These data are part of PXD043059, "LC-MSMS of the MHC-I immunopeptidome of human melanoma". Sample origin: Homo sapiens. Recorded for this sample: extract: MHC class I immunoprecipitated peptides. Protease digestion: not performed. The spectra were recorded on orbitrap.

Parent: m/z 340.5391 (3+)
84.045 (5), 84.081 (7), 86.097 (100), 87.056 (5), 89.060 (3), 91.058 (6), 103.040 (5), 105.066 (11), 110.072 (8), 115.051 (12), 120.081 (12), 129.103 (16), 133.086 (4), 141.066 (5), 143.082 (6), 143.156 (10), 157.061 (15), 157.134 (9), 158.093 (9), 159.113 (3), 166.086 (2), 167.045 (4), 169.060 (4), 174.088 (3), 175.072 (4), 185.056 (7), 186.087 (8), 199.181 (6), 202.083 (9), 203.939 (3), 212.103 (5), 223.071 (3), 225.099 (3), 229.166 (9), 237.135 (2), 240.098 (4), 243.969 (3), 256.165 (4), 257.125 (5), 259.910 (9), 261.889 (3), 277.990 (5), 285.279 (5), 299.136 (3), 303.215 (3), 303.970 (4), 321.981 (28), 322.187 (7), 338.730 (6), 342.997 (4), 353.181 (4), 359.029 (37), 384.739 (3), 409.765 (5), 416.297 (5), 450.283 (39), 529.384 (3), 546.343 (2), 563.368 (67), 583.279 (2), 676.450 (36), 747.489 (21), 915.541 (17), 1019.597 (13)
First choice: SNAAIIKRF
Certainty: 0.99
Could also be: -
PTMs: none; Calculated monoisotopic mass: 1018.5924 Da; Precursor error: +3.0 ppm; Explained intensity: 58%; Source protein: General transcription factor IIH subunit 1 (GTF2H1, P32780); Protein positions: 299-307; Species: Homo sapiens; Measured neutral mass: 1018.595 Da; Order not fixed by the main ion series: S1-N2
Fragment annotation:
- 84.081: immonium K-NH3
- 86.097: immonium L/I
- 87.056: immonium N
- 120.081: immonium F
- 143.082: internal-AA
- 158.093: internal-NA-CO
- 166.086: y1
- 174.088: a2
- 185.056: b2-NH3
- 186.087: internal-NA
- 202.083: b2
- 256.165: internal-AAI
- 257.125: internal-NAA
- 322.187: y2
- 338.730: y5 2+
- 409.765: y7 2+
- 450.283: y3
- 546.343: y4-NH3
- 563.368: y4
- 676.450: y5
- 747.489: y6
- 915.541: y8-NH3
- 1019.597: p